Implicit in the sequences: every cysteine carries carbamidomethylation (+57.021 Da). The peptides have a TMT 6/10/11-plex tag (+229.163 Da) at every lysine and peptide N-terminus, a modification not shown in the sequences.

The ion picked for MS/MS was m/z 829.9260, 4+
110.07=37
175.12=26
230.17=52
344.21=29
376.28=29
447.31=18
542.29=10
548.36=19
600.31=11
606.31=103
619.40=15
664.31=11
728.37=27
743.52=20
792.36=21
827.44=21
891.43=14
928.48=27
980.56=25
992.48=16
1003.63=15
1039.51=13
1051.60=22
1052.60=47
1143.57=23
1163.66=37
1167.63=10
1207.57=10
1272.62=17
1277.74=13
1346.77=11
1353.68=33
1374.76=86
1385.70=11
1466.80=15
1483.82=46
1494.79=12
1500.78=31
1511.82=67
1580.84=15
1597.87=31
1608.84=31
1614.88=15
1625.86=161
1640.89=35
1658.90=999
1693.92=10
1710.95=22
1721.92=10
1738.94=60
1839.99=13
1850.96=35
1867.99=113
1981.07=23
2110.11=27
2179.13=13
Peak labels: 175.12 y1; 664.31 y5; 792.36 y6; 891.43 y7; 992.48 y8; 1207.57 y10; 743.52 b3; 1003.63 b5; 1163.66 b6; 1374.76 b8; 1511.82 b9; 1625.86 b10; 1738.94 b11; 1867.99 b12; 1981.07 b13; 2110.11 b14; 600.31 y5-64; 728.37 y6-64; 827.44 y7-64; 928.48 y8-64; 1143.57 y10-64; 1272.62 y11-64; 1385.70 y12-64; 1494.79 b9-17; 1608.84 b10-17; 1721.92 b11-17; 1850.96 b12-17; 2179.13 b15-18; 1346.77 a8; 1483.82 a9; 1597.87 a10; 1710.95 a11; 1839.99 a12; 110.07 Imm-H; 230.17 tag ion
Proposed sequence: VGKPYCPNHNIEIESQTVQQM(ox)VDR [99%]
PTMs: oxidation on M21
Calculated monoisotopic mass: 3315.6746 Da
Precursor error: +0.1 ppm
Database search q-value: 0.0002
Precursor neutral mass: 3315.675 Da

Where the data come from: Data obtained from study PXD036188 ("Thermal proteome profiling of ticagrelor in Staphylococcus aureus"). Source species: Staphylococcus aureus. Conditions of this sample: tmt mix: ticagrelor doses and temperatures (2D thermal proteome profiling). The protease used was trypsin. Acquisition was done on Q Exactive.